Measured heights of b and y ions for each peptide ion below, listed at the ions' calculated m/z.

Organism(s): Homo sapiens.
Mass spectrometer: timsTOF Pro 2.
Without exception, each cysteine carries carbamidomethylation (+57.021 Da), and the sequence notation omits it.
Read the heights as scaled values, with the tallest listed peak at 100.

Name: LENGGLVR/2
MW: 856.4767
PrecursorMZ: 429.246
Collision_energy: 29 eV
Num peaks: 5
357.177 50 b3
501.314 51 y5
615.357 87 y6
683.372 50 b7
744.400 100 y7

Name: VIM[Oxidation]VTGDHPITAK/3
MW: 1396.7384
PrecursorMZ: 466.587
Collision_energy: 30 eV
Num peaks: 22
265.171 37 y5 2+
319.198 17 y3
333.700 12 y6 2+
360.195 21 b3
391.214 17 y7 2+
419.725 13 y8 2+
432.282 12 y4
435.213 23 b8 2+
459.264 11 b4
470.248 35 y9 2+
519.783 15 y10 2+
529.334 100 y5
560.311 10 b5
593.300 29 y11 2+
649.842 13 y12 2+
666.393 27 y6
781.420 29 y7
838.442 54 y8
869.419 4 b8
939.489 55 y9
1038.558 26 y10
1185.593 6 y11

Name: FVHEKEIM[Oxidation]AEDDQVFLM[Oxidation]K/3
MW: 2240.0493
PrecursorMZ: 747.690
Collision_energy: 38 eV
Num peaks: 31
294.148 52 y2
384.203 36 b3
407.232 50 y3
442.237 43 b7 2+
513.246 32 b4
515.755 57 b8 2+
551.273 100 b9 2+
554.301 37 y4
606.284 31 y10 2+
615.795 65 b10 2+
641.341 53 b5
653.369 78 y5
673.308 71 b11 2+
679.802 62 y11 2+
730.822 51 b12 2+
770.383 37 b6
781.428 27 y6
794.851 100 b13 2+
844.385 57 b14 2+
864.913 43 y14 2+
883.467 62 b7
896.455 34 y7
917.919 27 b15 2+
929.434 52 y15 2+
997.964 45 y16 2+
1011.482 63 y8
1047.498 57 y17 2+
1101.540 36 b9
1140.524 55 y9
1211.561 31 y10
1230.582 8 b10

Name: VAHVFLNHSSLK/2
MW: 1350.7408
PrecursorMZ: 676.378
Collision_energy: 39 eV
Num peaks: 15
308.172 100 b3
347.229 42 y3
407.240 42 b4
434.261 47 y4
554.309 20 b5
571.320 43 y5
667.393 46 b6
685.363 21 y6
781.436 22 b7
798.447 54 y7
918.494 6 b8
945.515 91 y8
1005.526 36 b9
1044.584 53 y9
1181.643 47 y10

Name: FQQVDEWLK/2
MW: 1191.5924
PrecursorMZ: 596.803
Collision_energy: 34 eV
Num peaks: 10
260.197 67 y2
276.134 14 b2
404.193 75 b3
446.276 52 y3
575.319 27 y4
690.346 39 y5
747.331 35 b6
789.414 48 y6
917.473 100 y7
1045.531 46 y8

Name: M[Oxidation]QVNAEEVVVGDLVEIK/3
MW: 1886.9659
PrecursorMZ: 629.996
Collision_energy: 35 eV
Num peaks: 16
276.101 28 b2
375.170 46 b3
389.239 28 y3
436.758 77 y8 2+
489.213 39 b4
560.250 43 b5
601.392 28 y5
689.292 41 b6
716.419 58 y6
773.440 53 y7
818.335 69 b7
872.509 100 y8
917.403 44 b8
971.577 50 y9
1016.472 34 b9
1070.646 37 y10

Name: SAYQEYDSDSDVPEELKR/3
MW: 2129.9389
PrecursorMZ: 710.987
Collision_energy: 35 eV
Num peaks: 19
386.222 70 y6 2+
416.298 43 y3
450.198 27 b4
579.241 31 b5
637.815 45 y11 2+
674.383 14 y5
695.328 36 y12 2+
771.436 43 y6
776.860 35 y13 2+
841.381 45 y14 2+
857.331 42 b7
870.504 27 y7
905.411 61 y15 2+
985.531 40 y8
986.942 100 y16 2+
1072.563 33 y9
1261.449 42 b11
1274.622 14 y11
1552.713 26 y13

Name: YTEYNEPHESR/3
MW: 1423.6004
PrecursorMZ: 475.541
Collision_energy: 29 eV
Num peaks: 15
262.151 67 y2
265.118 75 b2
313.156 96 y5 2+
377.678 64 y6 2+
391.194 79 y3
394.161 16 b3
434.699 95 y7 2+
516.231 74 y8 2+
528.253 54 y4
580.752 100 y9 2+
625.305 39 y5
631.276 92 y10 2+
754.348 39 y6
868.391 73 y7
1031.454 56 y8

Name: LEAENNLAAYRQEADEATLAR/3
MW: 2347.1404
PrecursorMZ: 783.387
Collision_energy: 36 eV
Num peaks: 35
243.134 71 b2
246.156 15 y2
314.171 18 b3
443.214 40 b4
460.288 33 y4
531.325 22 y5
552.270 19 y10 2+
557.257 16 b5
623.315 30 b11 2+
630.321 18 y11 2+
660.367 13 y6
671.299 10 b6
687.344 18 b12 2+
711.852 22 y12 2+
747.371 67 y13 2+
751.865 28 b13 2+
775.394 12 y7
782.889 53 y14 2+
784.384 78 b7
787.384 21 b14 2+
839.431 36 y15 2+
846.432 33 y8
855.421 14 b8
896.453 40 y16 2+
909.419 2 b16 2+
926.458 22 b9
953.474 96 y17 2+
975.474 12 y9
1017.996 35 y18 2+
1053.514 100 y19 2+
1089.521 7 b10
1103.533 13 y10
1118.035 18 y20 2+
1245.622 10 b11
1259.634 5 y11